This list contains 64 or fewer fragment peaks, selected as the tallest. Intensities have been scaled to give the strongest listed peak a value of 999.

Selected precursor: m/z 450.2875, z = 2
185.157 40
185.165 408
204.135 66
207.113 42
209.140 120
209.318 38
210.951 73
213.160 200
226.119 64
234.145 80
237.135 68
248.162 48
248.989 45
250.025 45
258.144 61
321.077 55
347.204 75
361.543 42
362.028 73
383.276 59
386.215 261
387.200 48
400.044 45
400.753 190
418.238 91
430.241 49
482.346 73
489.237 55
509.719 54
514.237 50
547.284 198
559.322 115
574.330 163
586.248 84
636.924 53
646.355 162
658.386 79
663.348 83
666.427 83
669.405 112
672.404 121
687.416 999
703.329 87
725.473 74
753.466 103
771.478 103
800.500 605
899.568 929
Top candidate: VLIRPSSK 50%; or VLLRPSSK 50%
Mass alone cannot separate the I and L versions.
Precursor neutral mass: 898.560 Da
Peak annotations (first sequence): 185.165: a(2), 213.160: b(2), 234.145: y(2), 383.276: LIR internal, 400.753: y(7)^2, 482.346: b(4), 574.330: y(5), 666.427: b(6), 669.405: y(6)-18, 687.416: y(6), 725.473: a(7), 753.466: b(7), 800.500: y(7), 899.568: precursor

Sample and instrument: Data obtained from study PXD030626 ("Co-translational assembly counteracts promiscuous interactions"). This one is from Saccharomyces cerevisiae. Digestion: trypsin. Recorded on Orbitrap Fusion Lumos. Fragment peaks have been charge-reduced to 1+ wherever their charge could be determined.